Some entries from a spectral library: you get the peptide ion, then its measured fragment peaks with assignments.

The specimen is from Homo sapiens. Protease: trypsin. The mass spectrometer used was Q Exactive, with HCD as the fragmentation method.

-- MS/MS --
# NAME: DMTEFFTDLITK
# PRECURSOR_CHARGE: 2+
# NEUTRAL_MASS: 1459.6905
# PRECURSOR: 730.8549
mz	int	assignment
219.080	1.00	a2
120.081	0.64	imm F
247.075	0.44	b2
248.160	0.41	y2
984.535	0.38	y8
171.076	0.38
330.112	0.37	b3-H2O
231.096	0.33	internal TE
129.103	0.32	y1-H2O
837.467	0.30	y7
147.113	0.28	y1
136.075	0.22
361.243	0.21	y3
459.153	0.20	b4-H2O
364.148	0.18	internal FTD
477.235	0.18	internal FTDL
201.123	0.18
918.476	0.18
690.398	0.18	y6
1113.571	0.17	y9
110.072	0.11
104.053	0.11	imm M
203.103	0.10	internal TE-CO
185.092	0.09
1133.580	0.09
348.122	0.09	b3
624.300	0.08
1214.611	0.08	y10
474.328	0.08	y4
450.859	0.08
449.237	0.08
213.088	0.07	internal TE-H2O
170.118	0.07
589.358	0.07	y5
101.071	0.07
330.165	0.06	internal TDL
479.850	0.06
154.123	0.06
171.149	0.06
173.128	0.06
267.149	0.06
207.113	0.06
185.164	0.06
130.087	0.06	y1-NH3
187.145	0.06
183.112	0.06
Certainty: near certain, 99%

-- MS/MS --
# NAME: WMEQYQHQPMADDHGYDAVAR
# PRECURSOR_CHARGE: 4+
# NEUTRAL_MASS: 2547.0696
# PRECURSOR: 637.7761
mz	int	assignment
110.072	1.00	imm H
159.092	0.82	imm W
129.103	0.69
136.076	0.53	imm Y
170.060	0.53
120.081	0.52
751.375	0.43	y7
175.119	0.40	y1
147.113	0.37
101.071	0.31	imm Q
215.139	0.30
602.290	0.30
1033.546	0.30
243.134	0.29
709.311	0.26	y13++
130.086	0.26
834.452	0.25
416.261	0.24	y4
132.081	0.22
130.065	0.20
266.125	0.20
244.166	0.18
102.056	0.18	imm E
888.432	0.17	y8
149.071	0.16
705.407	0.16
864.485	0.15
444.719	0.14	y8++
962.513	0.14
764.831	0.14	y14-NH3++
577.346	0.13
1417.618	0.12	y13
201.124	0.12
249.098	0.12
585.326	0.12
531.291	0.12	y5
584.317	0.12
225.101	0.12
104.053	0.12	imm M
595.265	0.12	y11++
129.066	0.11
246.156	0.11	y2
144.081	0.11
290.130	0.11	a2
173.129	0.11
187.144	0.10
660.786	0.10	y12++
218.100	0.10
273.104	0.10
185.165	0.09
258.107	0.09
506.313	0.09
694.356	0.09	y6
588.350	0.09
157.134	0.09
226.120	0.09
200.104	0.09
187.108	0.09
253.094	0.08
301.648	0.08
240.098	0.08
158.093	0.08	y1-NH3
223.108	0.08
166.062	0.08
Certainty: near certain, 99%

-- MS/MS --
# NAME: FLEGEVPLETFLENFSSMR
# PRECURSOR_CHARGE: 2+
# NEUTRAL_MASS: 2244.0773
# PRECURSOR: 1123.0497
mz	int	assignment
1571.763	1.00	y13 isotope
1570.763	0.82	y13
120.081	0.29	imm F
233.165	0.24	a2
261.160	0.18	b2
1231.578	0.14	y10
316.114	0.11	internal EGE
183.149	0.11	internal PL-CO
1130.521	0.11	y9
983.451	0.10	y8
211.145	0.10	internal PL
243.134	0.09	internal LE
1670.783	0.09
175.118	0.09	y1
576.265	0.09	b5
741.334	0.09	y6
341.242	0.09
1361.614	0.08
351.166	0.07
340.188	0.05	internal PLE
298.103	0.05	internal EGE-H2O
286.139	0.05	internal GEV
136.076	0.05
334.139	0.05
187.072	0.05	internal EG
390.200	0.05	b3
447.223	0.04	b4
102.055	0.04	imm E
1553.746	0.04	y13-NH3
870.377	0.04	y7
1474.704	0.04
1203.550	0.04
1856.863	0.04
393.189	0.04	y3
445.168	0.04
1669.827	0.04	y14
247.144	0.04
1360.609	0.03	y11
201.124	0.03
450.868	0.03
384.175	0.03
326.172	0.03	internal EVP
627.298	0.03	y5
129.103	0.03
531.242	0.03
398.180	0.03
463.182	0.03
548.268	0.03	a5
345.182	0.03
588.307	0.03
315.208	0.03
479.888	0.03
Certainty: near certain, 99%

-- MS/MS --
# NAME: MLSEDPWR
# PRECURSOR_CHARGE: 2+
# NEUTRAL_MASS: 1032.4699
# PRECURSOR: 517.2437
mz	int	assignment
458.251	1.00	y3
217.137	0.88	a2
789.353	0.48	y6
104.053	0.41	imm M
172.116	0.40
175.119	0.25	y1
120.081	0.24
129.102	0.20
159.092	0.14	imm W
136.076	0.13
147.113	0.13
441.224	0.12	y3-NH3
902.437	0.11	y7
373.208	0.10
245.132	0.09	b2
130.086	0.08
177.102	0.08
110.072	0.08
573.278	0.07	y4
170.060	0.07
143.118	0.06
472.343	0.05
702.321	0.05	y5
284.139	0.05	internal PW
130.065	0.05
201.123	0.05	internal LS
234.145	0.04
344.172	0.04	y2-NH3
101.072	0.04
125.071	0.04
158.092	0.04	y1-NH3
132.081	0.03
207.113	0.03
440.240	0.03	y3-H2O
169.134	0.03
102.055	0.03	imm E
262.119	0.03
205.097	0.03
629.325	0.03
237.122	0.03
256.144	0.03	internal PW-CO
173.131	0.03
258.145	0.03
332.109	0.03	internal SED
217.081	0.03	internal SE
288.203	0.02
187.144	0.02
185.165	0.02
556.253	0.02	y4-NH3
189.087	0.02	internal SE-CO
398.219	0.02
116.071	0.02
171.113	0.02
197.129	0.02
658.343	0.02
112.087	0.02	imm R-NH3
260.197	0.02
361.200	0.02	y2
199.107	0.02
227.102	0.02
799.332	0.02
340.261	0.02
332.161	0.02	b3
588.371	0.02
Certainty: near certain, 99%